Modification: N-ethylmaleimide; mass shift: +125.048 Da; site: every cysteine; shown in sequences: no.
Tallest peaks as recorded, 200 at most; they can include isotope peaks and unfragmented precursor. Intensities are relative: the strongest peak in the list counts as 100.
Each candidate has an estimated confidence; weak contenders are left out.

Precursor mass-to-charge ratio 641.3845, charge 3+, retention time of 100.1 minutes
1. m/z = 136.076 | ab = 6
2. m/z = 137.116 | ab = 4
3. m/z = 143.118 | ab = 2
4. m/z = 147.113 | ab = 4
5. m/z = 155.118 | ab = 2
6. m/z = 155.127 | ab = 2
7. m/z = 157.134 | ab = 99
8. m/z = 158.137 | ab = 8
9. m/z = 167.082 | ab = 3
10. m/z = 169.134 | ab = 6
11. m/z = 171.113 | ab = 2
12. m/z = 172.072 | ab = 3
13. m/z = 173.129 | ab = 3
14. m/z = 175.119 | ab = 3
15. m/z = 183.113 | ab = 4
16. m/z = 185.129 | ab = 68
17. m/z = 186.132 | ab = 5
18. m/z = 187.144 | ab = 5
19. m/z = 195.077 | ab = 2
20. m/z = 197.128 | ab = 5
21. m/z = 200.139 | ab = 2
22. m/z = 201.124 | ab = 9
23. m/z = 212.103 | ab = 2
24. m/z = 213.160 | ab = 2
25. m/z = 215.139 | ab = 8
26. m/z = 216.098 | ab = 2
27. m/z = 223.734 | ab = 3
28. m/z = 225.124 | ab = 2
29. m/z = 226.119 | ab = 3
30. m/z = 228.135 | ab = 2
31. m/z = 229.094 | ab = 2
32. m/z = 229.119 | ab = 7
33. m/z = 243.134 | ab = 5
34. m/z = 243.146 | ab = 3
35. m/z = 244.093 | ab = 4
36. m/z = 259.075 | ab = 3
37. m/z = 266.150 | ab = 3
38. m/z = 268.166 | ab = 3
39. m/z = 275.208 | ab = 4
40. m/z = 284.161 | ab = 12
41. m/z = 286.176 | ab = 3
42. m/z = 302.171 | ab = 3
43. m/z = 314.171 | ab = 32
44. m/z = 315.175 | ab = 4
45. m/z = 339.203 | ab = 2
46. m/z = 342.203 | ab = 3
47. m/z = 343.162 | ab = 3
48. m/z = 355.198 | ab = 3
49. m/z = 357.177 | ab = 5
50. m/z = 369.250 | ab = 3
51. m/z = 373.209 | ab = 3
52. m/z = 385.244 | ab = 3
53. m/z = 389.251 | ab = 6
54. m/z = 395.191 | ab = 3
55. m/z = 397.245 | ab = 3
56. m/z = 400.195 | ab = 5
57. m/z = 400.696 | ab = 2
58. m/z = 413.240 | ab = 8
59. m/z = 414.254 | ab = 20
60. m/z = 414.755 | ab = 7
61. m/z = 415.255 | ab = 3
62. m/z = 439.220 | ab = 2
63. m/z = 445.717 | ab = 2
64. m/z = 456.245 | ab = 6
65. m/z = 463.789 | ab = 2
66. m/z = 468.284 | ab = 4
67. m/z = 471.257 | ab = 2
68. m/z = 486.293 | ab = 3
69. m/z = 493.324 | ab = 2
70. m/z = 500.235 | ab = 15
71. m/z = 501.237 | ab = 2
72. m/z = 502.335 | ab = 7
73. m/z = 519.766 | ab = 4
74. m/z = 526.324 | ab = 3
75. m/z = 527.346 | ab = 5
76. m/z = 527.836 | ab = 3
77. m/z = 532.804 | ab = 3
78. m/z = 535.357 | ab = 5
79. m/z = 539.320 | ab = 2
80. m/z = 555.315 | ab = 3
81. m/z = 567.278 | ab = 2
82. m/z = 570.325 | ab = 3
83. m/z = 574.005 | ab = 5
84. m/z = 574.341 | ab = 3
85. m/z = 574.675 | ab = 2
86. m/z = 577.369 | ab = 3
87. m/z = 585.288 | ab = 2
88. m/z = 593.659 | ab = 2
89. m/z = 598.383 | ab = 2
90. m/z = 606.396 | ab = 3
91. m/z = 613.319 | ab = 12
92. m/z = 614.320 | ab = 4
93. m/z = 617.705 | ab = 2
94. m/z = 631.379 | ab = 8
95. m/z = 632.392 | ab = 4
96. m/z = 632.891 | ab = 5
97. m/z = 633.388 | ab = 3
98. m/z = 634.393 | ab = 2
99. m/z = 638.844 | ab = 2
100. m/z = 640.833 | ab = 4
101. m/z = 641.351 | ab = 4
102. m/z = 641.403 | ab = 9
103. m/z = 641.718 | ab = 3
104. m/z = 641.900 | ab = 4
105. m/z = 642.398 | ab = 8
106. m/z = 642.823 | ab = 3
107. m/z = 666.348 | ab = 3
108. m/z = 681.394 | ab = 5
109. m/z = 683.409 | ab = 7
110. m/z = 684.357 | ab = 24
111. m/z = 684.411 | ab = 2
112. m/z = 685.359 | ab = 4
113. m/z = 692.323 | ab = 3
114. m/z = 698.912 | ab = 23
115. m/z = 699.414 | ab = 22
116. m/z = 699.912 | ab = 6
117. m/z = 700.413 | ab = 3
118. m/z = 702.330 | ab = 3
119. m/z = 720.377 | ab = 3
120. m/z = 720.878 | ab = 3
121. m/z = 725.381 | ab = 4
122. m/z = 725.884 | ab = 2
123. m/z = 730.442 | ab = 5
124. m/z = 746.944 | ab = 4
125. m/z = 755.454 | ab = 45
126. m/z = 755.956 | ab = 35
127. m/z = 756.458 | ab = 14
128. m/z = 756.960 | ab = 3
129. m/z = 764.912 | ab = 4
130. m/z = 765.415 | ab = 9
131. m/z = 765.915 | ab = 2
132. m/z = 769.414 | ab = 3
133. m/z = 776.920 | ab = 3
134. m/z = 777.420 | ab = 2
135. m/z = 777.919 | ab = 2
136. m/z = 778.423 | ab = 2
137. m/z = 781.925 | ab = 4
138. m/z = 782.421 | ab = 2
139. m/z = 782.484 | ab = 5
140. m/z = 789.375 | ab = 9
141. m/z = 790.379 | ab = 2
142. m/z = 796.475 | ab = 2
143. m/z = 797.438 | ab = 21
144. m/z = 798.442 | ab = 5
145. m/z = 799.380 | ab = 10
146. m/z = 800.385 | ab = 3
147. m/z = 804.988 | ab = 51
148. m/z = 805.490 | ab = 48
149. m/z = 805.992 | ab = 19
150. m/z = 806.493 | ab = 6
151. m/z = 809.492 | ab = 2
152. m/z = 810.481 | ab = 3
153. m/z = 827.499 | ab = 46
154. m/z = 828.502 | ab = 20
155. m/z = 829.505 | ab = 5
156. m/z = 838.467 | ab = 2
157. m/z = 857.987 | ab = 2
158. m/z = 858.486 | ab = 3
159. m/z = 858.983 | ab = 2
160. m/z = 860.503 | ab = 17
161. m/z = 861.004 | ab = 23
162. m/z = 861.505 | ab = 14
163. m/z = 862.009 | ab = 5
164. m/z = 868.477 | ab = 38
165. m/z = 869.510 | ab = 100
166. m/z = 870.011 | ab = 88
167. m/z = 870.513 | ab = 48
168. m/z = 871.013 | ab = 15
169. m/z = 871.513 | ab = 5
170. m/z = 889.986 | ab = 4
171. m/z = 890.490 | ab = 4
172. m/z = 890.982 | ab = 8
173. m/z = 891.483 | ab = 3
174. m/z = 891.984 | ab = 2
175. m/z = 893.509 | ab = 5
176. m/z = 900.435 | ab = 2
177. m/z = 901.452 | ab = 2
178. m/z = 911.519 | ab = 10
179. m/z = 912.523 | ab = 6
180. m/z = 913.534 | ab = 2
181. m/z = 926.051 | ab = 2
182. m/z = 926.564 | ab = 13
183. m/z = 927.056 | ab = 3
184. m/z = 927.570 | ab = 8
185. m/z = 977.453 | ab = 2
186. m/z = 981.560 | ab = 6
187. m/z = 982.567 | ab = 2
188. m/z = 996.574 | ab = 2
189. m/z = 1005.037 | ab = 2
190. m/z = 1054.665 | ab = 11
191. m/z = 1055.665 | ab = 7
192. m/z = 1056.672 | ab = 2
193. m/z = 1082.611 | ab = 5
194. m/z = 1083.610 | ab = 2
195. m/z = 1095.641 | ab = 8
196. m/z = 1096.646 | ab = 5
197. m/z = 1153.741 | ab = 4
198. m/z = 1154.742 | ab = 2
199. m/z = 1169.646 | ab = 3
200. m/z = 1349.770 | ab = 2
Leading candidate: ALEVLDQVKVPVEINKK, confident
Modified residues: none; Monoisotopic mass: 1921.1248 Da; Error: +3.6 ppm; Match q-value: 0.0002; From protein: Chaperonin containing TCP1 subunit 6 (CCT6, Q9VXQ5); Residues whose order the peaks leave open: D6-Q7
Fragment annotation:
147.113 y1+
157.134 a2+
158.137 a2+ 13C
169.134 int. VP-CO
185.129 b2+
186.132 b2+ 13C
197.128 int. VP
200.139 int. QV-CO
201.124 int. EV-CO
213.160 int. VL
215.139 int. LE-CO
216.098 int. DQ-CO
225.124 int. LE-H2O
228.135 int. QV
229.119 int. EV
243.134 int. LE
243.146 int. NK
244.093 int. DQ
275.208 y2+
286.176 a3+
314.171 b3+
315.175 b3+ 13C
342.203 int. LEV
343.162 int. DQV
357.177 int. LDQ
385.244 a4+
389.251 y3+
413.240 b4+
414.254 y7++
414.755 y7++ 13C
415.255 y7++ 13C2
456.245 int. VLDQ
463.789 y8++
471.257 int. DQVK
502.335 y4+
526.324 b5+
527.836 y9++
539.320 b10-H2O++
577.369 y10++
617.705 y16+++
631.379 y5+
632.392 y11-H2O++
632.891 y11-NH3++
633.388 y11-NH3++ 13C
681.394 int. PVEINK
698.912 y12++
699.414 y12++ 13C
699.912 y12++ 13C2
700.413 y12++ 13C3
730.442 y6+
746.944 y13-NH3++
755.454 y13++
755.956 y13++ 13C
756.458 y13++ 13C2
756.960 y13++ 13C3
769.414 b7+
796.475 y14-NH3++
804.988 y14++
805.490 y14++ 13C
805.992 y14++ 13C2
806.493 y14++ 13C3
809.492 y7-H2O+
827.499 y7+
828.502 y7+ 13C
829.505 y7+ 13C2
860.503 y15-H2O++
861.004 y15-NH3++
861.505 y15-NH3++ 13C
862.009 y15-NH3++ 13C2
868.477 b8+
869.510 y15++
870.011 y15++ 13C
870.513 y15++ 13C2
871.013 y15++ 13C3
926.051 y16++
926.564 y8+
927.570 y8+ 13C
996.574 b9+
1054.665 y9+
1055.665 y9+ 13C
1056.672 y9+ 13C2
1095.641 b10+
1096.646 b10+ 13C
1153.741 y10+
1154.742 y10+ 13C

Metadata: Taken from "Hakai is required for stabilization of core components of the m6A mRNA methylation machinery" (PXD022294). Sample from Drosophila melanogaster. Conditions of this sample: strain: S2R+; material: cells; silac mix: Hakai knockdown (heavy) vs lacZ control knockdown (light), forward. The digesting enzyme was trypsin. How were the spectra acquired? On Q Exactive Plus, using HCD.